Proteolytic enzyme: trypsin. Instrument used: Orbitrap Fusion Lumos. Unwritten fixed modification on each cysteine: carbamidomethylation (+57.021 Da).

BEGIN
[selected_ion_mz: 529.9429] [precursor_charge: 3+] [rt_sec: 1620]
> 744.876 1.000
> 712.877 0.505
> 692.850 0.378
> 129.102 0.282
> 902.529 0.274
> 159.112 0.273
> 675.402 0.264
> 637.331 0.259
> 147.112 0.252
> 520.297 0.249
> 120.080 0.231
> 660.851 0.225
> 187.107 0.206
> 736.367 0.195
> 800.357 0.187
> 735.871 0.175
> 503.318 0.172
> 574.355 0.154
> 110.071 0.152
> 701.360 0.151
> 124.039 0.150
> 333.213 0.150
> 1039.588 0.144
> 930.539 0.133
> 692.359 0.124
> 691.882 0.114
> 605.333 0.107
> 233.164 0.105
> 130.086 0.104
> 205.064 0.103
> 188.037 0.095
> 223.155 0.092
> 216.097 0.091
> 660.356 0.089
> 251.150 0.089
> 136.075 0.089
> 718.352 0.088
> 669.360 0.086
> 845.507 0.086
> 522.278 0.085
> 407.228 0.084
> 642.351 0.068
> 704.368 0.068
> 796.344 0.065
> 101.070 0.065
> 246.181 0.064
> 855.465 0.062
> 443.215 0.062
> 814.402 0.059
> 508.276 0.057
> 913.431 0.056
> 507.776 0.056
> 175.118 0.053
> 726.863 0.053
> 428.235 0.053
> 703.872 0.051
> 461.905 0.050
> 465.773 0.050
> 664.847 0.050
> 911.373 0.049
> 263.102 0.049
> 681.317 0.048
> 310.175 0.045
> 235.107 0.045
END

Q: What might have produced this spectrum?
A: VSQSM(+15.99)HGGITAGLSVK (firm, 99%)

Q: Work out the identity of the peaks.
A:
m/z 101.070: immonium Q
m/z 110.071: immonium H
m/z 129.102: y1-H2O
m/z 130.086: y1-NH3
m/z 147.112: y1
m/z 159.112: a2
m/z 187.107: b2
m/z 216.097: internal SQ
m/z 246.181: y2
m/z 333.213: y3
m/z 503.318: y5
m/z 520.297: y11++
m/z 574.355: y6
m/z 605.333: y13-CH4SO++
m/z 637.331: y13++
m/z 669.360: y14-CH4SO++
m/z 675.402: y7
m/z 692.359: y14-H2O++
m/z 692.850: y14-NH3++
m/z 701.360: y14++
m/z 712.877: y15-CH4SO++
m/z 735.871: y15-H2O++
m/z 736.367: y15-NH3++
m/z 744.876: y15++
m/z 845.507: y9
m/z 902.529: y10
m/z 1039.588: y11

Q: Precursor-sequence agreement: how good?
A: We calculate m/z 529.9435, so the error is -1.1 ppm.

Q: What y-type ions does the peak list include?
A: y1, y2, y3, y5, y6, y7, y9, y10, y11, y13, y14 and y15.